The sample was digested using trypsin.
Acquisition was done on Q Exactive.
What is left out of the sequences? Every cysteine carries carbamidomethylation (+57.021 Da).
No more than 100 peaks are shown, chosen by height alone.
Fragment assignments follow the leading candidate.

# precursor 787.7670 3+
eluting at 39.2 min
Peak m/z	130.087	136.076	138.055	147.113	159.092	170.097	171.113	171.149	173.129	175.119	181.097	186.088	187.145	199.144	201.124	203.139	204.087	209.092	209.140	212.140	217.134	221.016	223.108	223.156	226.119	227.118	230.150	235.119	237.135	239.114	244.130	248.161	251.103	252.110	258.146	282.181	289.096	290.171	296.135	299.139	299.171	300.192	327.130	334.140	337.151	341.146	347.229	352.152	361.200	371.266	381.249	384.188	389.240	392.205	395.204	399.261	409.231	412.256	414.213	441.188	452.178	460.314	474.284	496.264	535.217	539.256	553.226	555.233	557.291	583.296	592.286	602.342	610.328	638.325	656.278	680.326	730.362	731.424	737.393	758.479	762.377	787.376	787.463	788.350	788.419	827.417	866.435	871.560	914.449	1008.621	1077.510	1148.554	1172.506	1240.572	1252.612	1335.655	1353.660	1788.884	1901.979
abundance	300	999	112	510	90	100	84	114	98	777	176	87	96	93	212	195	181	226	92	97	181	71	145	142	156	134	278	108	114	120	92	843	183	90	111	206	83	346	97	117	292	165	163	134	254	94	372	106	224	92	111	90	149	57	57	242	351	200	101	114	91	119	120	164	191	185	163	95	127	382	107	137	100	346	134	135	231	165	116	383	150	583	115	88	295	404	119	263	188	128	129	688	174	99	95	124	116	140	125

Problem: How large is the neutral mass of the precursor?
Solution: Mass (neutral) 2360.279 Da, computed as (m/z − 1.00728) × 3.

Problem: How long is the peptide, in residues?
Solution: A total of 22 residues.

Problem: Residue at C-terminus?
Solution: Lysine, symbol K.

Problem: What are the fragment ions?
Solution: 147.113 is y1 +K; 248.161 is y2 +T; 347.229 is y3 +V; 460.314 is y4 +I; 758.479 is y7 +GQL; 871.560 is y8 +I; 1008.621 is y9 +H; 244.130 is b2 +KD; 539.256 is b5 +GTH; 638.325 is b6 +V; 737.393 is b7 +V; 866.435 is b8 +E; 1252.612 is b12; 1353.660 is b13 +T; 1788.884 is b17; 1901.979 is b18 +L; 130.087 is y1-NH3; 230.150 is y2-H2O; 226.119 is b2-H2O; 384.188 is b4-H2O; 1335.655 is b13-H2O; 610.328 is a6; 296.135 is int GTH; 299.171 is int IGQ; 395.204 is int GTHV; 412.256 is int IGQL

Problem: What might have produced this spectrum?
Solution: KDGTHVVETVDATHIGQLIVTK
Assignment confidence: 0.99

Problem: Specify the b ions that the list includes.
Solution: b2, b5, b6, b7, b8, b12, b13, b17 and b18.